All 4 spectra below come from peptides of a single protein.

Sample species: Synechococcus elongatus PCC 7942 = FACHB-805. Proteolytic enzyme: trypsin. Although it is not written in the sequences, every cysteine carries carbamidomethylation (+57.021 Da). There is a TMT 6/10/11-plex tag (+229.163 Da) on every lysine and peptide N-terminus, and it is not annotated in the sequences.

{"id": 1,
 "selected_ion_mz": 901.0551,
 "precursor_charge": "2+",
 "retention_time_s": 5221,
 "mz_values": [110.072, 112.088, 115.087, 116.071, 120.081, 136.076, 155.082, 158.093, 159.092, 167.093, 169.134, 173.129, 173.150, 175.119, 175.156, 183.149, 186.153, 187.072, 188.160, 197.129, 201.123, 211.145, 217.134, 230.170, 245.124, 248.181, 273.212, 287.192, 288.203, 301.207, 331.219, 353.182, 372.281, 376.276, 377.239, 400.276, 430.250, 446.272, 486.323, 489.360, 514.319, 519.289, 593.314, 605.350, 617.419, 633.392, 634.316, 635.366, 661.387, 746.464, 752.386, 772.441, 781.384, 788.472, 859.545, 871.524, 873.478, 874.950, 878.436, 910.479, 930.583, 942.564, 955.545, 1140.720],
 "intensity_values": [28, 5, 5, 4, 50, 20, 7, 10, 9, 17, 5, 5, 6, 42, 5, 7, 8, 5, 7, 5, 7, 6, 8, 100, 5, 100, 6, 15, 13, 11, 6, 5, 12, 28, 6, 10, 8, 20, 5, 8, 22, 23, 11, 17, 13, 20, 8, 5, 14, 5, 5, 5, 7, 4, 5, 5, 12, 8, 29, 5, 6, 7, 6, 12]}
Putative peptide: GINFPIALEGALK
Estimated probability: 0.99
Other candidates: -
Ions assigned:
- y1, 376.276
- y2, 489.360
- y4, 617.419
- y5, 746.464
- y6, 859.545
- y7, 930.583
- y9, 1140.720
- b1, 287.192
- b2, 400.276
- b3, 514.319
- b4, 661.387
- b6, 871.524
- b7, 942.564
- a2, 372.281
- a3, 486.323
- a4, 633.392
- imm. F, 120.081
- cleaved tag, 230.170

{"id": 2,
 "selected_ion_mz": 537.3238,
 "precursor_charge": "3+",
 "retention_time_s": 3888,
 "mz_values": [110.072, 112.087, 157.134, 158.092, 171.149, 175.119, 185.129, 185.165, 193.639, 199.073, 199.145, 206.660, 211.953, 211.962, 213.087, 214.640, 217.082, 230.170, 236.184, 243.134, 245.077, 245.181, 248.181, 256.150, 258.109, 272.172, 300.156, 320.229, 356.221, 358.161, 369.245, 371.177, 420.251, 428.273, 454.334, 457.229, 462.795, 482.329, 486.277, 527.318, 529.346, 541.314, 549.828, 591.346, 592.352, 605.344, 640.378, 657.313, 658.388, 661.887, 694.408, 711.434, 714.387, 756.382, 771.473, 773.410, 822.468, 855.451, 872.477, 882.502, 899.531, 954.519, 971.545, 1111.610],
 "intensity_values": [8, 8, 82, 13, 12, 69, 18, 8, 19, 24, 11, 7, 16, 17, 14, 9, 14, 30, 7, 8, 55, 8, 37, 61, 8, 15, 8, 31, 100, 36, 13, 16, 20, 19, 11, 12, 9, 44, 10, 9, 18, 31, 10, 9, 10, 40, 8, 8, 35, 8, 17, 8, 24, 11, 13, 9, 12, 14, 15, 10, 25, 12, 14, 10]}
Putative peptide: RIPDQIEQLLR
Estimated probability: 0.99
Other candidates: -
Ions assigned:
- y1, 175.119
- y4, 529.346
- y5, 658.388
- y6, 771.473
- y7, 899.531
- y9, 1111.610
- b1++, 193.639
- b4, 711.434
- b4++, 356.221
- b5++, 420.251
- b7++, 541.314
- b8++, 605.344
- b9++, 661.887
- y1-NH3, 158.092
- y5-H2O, 640.378
- y7-NH3, 882.502
- b2-NH3, 482.329
- b4-NH3, 694.408
- b5-NH3, 822.468
- imm. R-NH3, 112.087
- cleaved tag, 230.170

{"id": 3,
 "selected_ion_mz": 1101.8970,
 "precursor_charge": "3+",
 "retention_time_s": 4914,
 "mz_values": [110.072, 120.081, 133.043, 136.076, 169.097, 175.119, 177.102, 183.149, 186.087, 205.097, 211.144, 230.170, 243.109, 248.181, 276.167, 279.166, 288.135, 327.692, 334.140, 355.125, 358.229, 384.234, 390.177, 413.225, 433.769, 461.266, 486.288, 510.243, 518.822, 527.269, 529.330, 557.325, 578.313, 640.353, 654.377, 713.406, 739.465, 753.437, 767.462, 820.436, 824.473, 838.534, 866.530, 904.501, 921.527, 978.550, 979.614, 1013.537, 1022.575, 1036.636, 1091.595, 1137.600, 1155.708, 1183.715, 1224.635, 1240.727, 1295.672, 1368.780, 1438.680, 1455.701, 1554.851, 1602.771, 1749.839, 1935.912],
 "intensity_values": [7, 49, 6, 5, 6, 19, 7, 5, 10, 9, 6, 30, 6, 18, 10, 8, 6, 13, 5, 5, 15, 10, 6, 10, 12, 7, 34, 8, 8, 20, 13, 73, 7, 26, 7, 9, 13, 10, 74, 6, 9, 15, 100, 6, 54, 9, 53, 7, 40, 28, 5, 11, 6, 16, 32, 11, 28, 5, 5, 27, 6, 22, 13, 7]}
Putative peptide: QQAPLVIGFGQGEFFCASDTPAIINHTR
Estimated probability: 0.99
Other candidates: -
Ions assigned:
- y1, 175.119
- y2, 276.167
- y3, 413.225
- y4, 527.269
- y5, 640.353
- y6, 753.437
- y7, 824.473
- y8, 921.527
- y8++, 461.266
- y9, 1022.575
- y10, 1137.600
- y11, 1224.635
- y12, 1295.672
- y13, 1455.701
- y14, 1602.771
- y15, 1749.839
- y17, 1935.912
- b1, 358.229
- b2, 486.288
- b3, 557.325
- b4, 654.377
- b5, 767.462
- b6, 866.530
- b7, 979.614
- b8, 1036.636
- b9, 1183.715
- b10, 1240.727
- b11, 1368.780
- b13, 1554.851
- y4-NH3, 510.243
- y8-NH3, 904.501
- y13-NH3, 1438.680
- a3, 529.330
- a5, 739.465
- a6, 838.534
- a9, 1155.708
- internal AP, 169.097
- internal GF-CO, 177.102
- internal PL-CO, 183.149
- internal GQ, 186.087
- internal GF, 205.097
- internal PL, 211.144
- internal GQG, 243.109
- internal GEF, 334.140
- internal GFGQ, 390.177
- imm. H, 110.072
- imm. F, 120.081
- imm. C(cam), 133.043
- cleaved tag, 230.170

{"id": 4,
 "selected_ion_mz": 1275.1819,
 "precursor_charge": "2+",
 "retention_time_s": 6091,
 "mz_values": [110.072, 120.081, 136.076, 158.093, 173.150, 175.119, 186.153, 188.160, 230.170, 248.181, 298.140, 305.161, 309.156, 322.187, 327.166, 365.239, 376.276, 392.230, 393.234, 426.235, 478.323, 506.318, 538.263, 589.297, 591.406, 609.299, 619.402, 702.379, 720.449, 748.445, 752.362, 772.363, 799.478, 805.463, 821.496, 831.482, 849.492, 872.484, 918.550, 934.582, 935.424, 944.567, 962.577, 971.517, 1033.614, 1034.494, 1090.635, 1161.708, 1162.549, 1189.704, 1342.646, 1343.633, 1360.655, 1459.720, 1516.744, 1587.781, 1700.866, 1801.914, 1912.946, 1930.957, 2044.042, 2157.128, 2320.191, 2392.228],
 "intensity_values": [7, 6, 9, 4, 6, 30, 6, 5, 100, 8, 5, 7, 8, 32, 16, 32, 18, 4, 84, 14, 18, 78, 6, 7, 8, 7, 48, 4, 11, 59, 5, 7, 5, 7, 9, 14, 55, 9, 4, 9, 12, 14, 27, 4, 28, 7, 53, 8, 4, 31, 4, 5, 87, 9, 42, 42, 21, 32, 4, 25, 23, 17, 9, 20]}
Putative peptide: YLLETLAGVPTQVYYASEFR
Estimated probability: 0.99
Other candidates: -
Ions assigned:
- y1, 175.119
- y2, 322.187
- y4, 538.263
- y5, 609.299
- y6, 772.363
- y7, 935.424
- y8, 1034.494
- y9, 1162.549
- y11, 1360.655
- y12, 1459.720
- y13, 1516.744
- y14, 1587.781
- y15, 1700.866
- y16, 1801.914
- y17, 1930.957
- y18, 2044.042
- y19, 2157.128
- b1, 393.234
- b2, 506.318
- b3, 619.402
- b4, 748.445
- b5, 849.492
- b6, 962.577
- b7, 1033.614
- b8, 1090.635
- b9, 1189.704
- y1-NH3, 158.093
- y2-NH3, 305.161
- y11-H2O, 1342.646
- y11-NH3, 1343.633
- y17-H2O, 1912.946
- b5-H2O, 831.482
- b6-H2O, 944.567
- a1, 365.239
- a2, 478.323
- a3, 591.406
- a4, 720.449
- a5, 821.496
- a6, 934.582
- a9, 1161.708
- internal PTQ-H2O, 309.156
- internal PTQ, 327.166
- internal VPTQ, 426.235
- internal PTQVY, 589.297
- internal PTQVYY, 752.362
- imm. F, 120.081
- imm. Y, 136.076
- cleaved tag, 230.170

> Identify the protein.
Glutamine--fructose-6-phosphate aminotransferase [isomerizing] (glmS, Q31QV3).

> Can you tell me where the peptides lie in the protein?
QQAPLVIGFGQGEFFCASDTPAIINHTR (184-211), YLLETLAGVPTQVYYASEFR (338-357), RIPDQIEQLLR (473-483), GINFPIALEGALK (508-520).

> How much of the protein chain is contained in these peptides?
Covered: 72 of 641 residues = 11%.